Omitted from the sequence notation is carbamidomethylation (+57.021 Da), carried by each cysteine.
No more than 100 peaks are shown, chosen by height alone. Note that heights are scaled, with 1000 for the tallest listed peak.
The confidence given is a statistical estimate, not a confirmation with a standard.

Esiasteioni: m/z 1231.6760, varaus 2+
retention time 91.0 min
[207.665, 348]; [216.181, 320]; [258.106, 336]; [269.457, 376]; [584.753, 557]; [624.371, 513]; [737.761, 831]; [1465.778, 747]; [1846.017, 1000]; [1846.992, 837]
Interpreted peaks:
1846.02 → y18
1465.78 → y14
258.11 → GAE internal
Ranking: {"FVGAELPAVIGSVCSM[Oxidation]VITILAAK": "60%"}
Precursor neutral mass: 2461.337 Da

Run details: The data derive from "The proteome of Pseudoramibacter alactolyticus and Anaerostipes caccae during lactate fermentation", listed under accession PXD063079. The study covers Anaerostipes caccae and Pseudoramibacter alactolyticus. Experimental condition: material: cells; time: mid-exponential phase. Cleavage enzyme: trypsin. Instrument used: Q Exactive. Fragmentation used: HCD.